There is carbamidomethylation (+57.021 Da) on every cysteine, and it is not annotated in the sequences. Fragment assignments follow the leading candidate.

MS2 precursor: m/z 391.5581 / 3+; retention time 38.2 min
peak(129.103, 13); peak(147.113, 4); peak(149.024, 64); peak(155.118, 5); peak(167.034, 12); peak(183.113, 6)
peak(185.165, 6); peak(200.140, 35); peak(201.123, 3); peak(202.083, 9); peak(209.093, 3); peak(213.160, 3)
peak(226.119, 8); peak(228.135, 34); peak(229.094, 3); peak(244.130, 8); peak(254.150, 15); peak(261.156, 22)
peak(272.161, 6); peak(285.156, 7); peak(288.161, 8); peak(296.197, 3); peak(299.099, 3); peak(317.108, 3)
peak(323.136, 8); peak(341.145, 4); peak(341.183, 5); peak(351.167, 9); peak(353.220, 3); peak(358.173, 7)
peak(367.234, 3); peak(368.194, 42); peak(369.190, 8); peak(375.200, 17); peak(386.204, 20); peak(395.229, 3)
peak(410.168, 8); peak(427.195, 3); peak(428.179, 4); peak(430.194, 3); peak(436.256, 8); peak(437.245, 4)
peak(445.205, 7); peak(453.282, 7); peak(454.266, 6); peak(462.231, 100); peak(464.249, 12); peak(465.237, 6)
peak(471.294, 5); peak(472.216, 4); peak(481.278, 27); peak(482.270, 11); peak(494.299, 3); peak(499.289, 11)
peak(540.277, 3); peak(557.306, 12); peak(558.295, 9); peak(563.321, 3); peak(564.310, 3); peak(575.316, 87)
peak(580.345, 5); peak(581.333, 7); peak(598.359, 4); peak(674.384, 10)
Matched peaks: y1+ 147.11; y2+ 261.16; y3+ 375.20; y4+ 462.23; y5+ 575.32; y5++ 288.16; y6+ 674.38; b2+ 228.14; b3+ 285.16; b4+ 386.20; b5+ 499.29; b6+ 598.36; y1-H2O+ 129.10; y2-NH3+ 244.13; y3-NH3+ 358.17; y4-NH3+ 445.21; y5-H2O+ 557.31; y5-NH3+ 558.30; b4-H2O+ 368.19; b5-H2O+ 481.28; b6-H2O+ 580.35; b6-NH3+ 581.33; a2+ 200.14; a5+ 471.29; int(LS-H2O) 183.11; int(LV-CO) 185.17; int(LS) 201.12; int(SN) 202.08; int(LV) 213.16; int(NN) 229.09; int(LGT-H2O) 254.15; int(LGT) 272.16
Matches:
  NLGTLVLSNNK | 0.99
Modifications: none
Monoisotopic mass: 1171.6561 Da
Protein match: Leucine-rich repeat-containing protein 39 (LRRC39, Q96DD0)
Protein positions: 246-256
Taxon: Homo sapiens
Observed mass: 1171.652 Da
Residues whose order the peaks leave open: N1-L2

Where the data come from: This sample is of Homo sapiens origin. Cleaved with trypsin. Ion dissociation was performed by HCD.